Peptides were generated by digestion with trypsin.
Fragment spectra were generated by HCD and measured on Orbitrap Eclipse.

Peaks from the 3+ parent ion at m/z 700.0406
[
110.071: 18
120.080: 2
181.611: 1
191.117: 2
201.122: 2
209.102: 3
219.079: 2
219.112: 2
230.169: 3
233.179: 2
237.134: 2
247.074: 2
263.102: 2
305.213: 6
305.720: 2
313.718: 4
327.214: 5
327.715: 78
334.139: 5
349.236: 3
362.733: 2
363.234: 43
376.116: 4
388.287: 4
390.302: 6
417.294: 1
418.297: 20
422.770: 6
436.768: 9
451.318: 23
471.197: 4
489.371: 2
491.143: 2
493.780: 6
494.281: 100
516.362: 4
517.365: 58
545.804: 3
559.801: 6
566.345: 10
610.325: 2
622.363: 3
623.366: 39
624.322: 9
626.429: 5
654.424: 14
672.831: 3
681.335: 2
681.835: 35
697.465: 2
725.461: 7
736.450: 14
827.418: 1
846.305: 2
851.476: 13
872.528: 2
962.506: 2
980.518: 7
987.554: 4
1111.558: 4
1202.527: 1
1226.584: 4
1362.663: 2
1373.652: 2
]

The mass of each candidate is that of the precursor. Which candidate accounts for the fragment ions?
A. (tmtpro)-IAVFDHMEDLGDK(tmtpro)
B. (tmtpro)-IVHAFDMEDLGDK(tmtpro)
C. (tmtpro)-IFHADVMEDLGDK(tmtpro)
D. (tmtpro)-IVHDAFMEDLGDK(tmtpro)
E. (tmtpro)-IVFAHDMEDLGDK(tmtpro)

Candidate B, (tmtpro)-IVHAFDMEDLGDK(tmtpro).

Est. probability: 0.99
Peaks accounted for: y1 (451.318), y2 (566.345), y3 (623.366), y4 (736.450), y5 (851.476), y6 (980.518), y7 (1111.558), y8 (1226.584), y9 (1373.652), b1 (418.297), b2 (517.365), b3 (654.424), b3++ (327.715), b4 (725.461), b4++ (363.234), b5 (872.528), b5++ (436.768), b6 (987.554), b6++ (494.281), b7++ (559.801), b8++ (624.322), b9 (1362.663), b9++ (681.835), y6-H2O (962.506), b9-H2O++ (672.831), a1 (390.302), a2 (489.371), a3 (626.429), a4 (697.465), internal-AF-CO (191.117), internal-HA (209.102), internal-DM-CO (219.079), internal-AF (219.112), internal-VH (237.134), internal-DM (247.074), internal-FD (263.102), internal-AFD (334.139), internal-DME (376.116), internal-HAFD (471.197), internal-DMED (491.143), H immonium (110.071), F immonium (120.080), whole tag (305.213)